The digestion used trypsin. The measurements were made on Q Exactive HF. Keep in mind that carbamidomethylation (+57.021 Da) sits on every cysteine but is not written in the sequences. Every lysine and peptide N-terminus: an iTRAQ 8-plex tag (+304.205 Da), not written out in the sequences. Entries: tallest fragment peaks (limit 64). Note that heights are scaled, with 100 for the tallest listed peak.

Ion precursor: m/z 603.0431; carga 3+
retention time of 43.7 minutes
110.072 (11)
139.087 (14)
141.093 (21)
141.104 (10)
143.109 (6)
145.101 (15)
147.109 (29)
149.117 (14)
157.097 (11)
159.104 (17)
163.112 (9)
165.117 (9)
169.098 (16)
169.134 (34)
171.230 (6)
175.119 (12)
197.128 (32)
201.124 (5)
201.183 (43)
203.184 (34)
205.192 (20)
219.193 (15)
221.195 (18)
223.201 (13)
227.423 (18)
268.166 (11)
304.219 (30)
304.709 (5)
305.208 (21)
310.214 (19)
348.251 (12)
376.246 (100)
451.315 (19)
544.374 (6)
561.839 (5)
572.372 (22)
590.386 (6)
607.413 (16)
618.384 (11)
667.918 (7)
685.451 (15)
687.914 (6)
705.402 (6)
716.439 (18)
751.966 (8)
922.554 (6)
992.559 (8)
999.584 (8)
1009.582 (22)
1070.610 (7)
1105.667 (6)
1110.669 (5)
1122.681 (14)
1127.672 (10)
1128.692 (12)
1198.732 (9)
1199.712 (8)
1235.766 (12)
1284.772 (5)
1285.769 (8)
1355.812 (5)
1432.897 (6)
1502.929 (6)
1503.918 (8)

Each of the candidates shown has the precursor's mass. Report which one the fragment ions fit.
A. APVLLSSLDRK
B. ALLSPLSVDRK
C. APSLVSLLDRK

Candidate A.

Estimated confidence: 0.99
Fragment assignments:
305.208	cleaved tag
348.251	a1
376.246	b1
451.315	y1
544.374	a3
561.839	y7²⁺
572.372	b3
590.386	y2-NH3
607.413	y2
618.384	y8²⁺
667.918	y9²⁺
685.451	b4
705.402	y3-NH3
716.439	y10²⁺
922.554	y5
992.559	y6-NH3
1009.582	y6
1105.667	y7-NH3
1122.681	y7
1235.766	y8